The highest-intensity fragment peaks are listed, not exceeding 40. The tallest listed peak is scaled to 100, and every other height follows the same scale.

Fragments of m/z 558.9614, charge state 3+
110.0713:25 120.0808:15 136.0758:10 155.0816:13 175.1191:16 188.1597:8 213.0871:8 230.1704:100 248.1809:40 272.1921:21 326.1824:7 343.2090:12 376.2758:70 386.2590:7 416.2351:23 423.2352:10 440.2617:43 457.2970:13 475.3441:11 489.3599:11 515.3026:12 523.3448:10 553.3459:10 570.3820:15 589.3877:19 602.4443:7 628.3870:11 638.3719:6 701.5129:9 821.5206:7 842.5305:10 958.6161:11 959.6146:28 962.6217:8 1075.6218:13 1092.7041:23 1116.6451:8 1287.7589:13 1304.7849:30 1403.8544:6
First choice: SSGC(cam)DVNLPGVNVK(tmt)
Est. probability: 0.85
Formula: C67[13C]4H120N19[15N]O24S | Share of listed intensity explained: 29% | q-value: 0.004 | Protein match: Neuroblast differentiation-associated protein AHNAK (AHNAK, Q09666) | Position in protein: 5499-5512
Identified fragments:
230.1704 → intact tag
376.2758 → y1
589.3877 → y3
475.3441 → y2
842.5305 → y6

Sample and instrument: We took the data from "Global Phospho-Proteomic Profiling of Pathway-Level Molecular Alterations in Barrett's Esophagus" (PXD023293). The sample was obtained from Homo sapiens. Sample conditions: material: esophageal biopsy; multiplexed: Barrett's esophagus, paired adjacent normal and non-Barrett's control biopsies. The digestion used trypsin. The instrument in this experiment was Q Exactive HF-X. Fragment m/z values are singly charged equivalents where a charge could be assigned, and as recorded otherwise.